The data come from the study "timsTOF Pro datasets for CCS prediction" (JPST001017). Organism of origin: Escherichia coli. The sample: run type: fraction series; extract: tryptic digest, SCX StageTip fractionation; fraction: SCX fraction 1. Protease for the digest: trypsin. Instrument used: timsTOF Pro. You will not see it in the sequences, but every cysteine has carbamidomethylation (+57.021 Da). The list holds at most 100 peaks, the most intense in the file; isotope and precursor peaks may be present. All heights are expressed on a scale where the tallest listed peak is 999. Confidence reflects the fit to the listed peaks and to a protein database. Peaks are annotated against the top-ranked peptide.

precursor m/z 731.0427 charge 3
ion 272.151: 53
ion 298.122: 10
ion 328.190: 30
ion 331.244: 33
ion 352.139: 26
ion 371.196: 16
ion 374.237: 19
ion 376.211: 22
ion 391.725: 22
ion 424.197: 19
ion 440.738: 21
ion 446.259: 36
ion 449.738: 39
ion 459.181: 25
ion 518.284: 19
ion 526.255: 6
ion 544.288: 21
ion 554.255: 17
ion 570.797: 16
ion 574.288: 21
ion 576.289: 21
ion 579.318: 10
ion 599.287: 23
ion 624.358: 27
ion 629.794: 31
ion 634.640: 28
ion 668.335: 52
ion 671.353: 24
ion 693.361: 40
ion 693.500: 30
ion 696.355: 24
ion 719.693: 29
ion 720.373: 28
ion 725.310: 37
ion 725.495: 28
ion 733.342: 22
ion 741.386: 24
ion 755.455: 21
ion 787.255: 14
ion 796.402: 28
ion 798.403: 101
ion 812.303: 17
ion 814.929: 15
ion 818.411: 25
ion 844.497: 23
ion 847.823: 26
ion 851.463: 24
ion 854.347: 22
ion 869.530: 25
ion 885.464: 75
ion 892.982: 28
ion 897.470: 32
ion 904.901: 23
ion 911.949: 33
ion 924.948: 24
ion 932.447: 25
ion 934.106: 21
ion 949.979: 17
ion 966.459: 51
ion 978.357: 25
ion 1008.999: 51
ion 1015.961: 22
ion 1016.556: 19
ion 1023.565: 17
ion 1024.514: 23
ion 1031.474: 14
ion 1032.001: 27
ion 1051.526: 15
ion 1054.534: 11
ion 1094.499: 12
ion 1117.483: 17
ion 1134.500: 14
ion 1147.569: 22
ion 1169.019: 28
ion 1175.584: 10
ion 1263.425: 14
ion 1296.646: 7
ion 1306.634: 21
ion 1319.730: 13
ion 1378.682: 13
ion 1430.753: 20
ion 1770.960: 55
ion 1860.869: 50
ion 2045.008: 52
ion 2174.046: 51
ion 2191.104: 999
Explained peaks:
y6-H2O++	328.19
y4	446.26
b5-NH3	554.26
y10++	574.29
b7	798.40
y8	885.46
b8	897.47
b17++	966.46
y10	1147.57
b11	1306.63
b16	1860.87
b18	2045.01
parent	2191.10
Candidate: DREGIVQVFFDPDRADALK 0.90
PTMs: none | Cleavages seen: 8 of 18 | Protein: Aspartate--tRNA ligase (aspS, Q8XCI7) | Position in protein: 40-58 | Protein's organism: Escherichia coli | Neutral mass: 2190.106 Da | Stretches of unproven order: D1-Q7, F10-D11, P12-A15